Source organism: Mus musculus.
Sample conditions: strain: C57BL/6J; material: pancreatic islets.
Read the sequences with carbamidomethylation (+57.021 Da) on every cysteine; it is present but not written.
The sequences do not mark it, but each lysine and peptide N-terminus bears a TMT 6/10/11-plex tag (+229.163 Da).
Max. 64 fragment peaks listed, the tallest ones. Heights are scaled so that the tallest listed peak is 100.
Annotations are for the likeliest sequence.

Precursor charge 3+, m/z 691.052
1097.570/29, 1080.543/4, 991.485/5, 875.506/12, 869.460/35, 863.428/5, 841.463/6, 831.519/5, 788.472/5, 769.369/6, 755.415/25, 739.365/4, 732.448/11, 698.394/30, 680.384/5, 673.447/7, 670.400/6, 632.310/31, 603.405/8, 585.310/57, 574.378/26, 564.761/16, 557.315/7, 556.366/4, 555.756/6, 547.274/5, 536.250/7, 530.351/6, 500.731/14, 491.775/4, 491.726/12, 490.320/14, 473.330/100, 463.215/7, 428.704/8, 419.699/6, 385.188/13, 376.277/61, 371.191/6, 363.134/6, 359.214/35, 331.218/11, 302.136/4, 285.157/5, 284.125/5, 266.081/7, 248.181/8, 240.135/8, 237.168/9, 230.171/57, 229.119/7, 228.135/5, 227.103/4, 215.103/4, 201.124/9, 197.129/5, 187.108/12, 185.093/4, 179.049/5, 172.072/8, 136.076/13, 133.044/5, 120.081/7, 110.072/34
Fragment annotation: 473.33 (y2), 376.28 (y1), 585.31 (b3), 230.17 (whole tag), 869.46 (b6), 359.21 (b1), 698.39 (b4), 1097.57 (b8), 574.38 (y3), 755.42 (b5), 187.11 (internal VS), 875.51 (y6), 331.22 (a1), 201.12 (internal VT), 237.17 (y2^2), 172.07 (internal GN), 673.45 (y4), 557.32 (a3), 229.12 (internal LN(+0.98)), 670.40 (a4), 841.46 (a6), 680.38 (b4-H2O), 284.13 (internal N(+0.98)VS-H2O), 228.14 (internal NL), 285.16 (internal IGN), 788.47 (y5), 556.37 (y3-H2O), 302.14 (internal N(+0.98)VS), 1080.54 (b8-NH3), 227.10 (internal PE), 215.10 (internal N(+0.98)V)
Interpretation: EPEIGNLN(+0.98)VSDVTPK (98%)
Calculated mass: 2070.1250 Da; Protein: Tenascin (Tnc, Q80YX1); Position in protein: 1347-1361; Organism: Mus musculus; Observed mass: 2070.134 Da; Order not fixed by the main ion series: P2-E3, L7-N8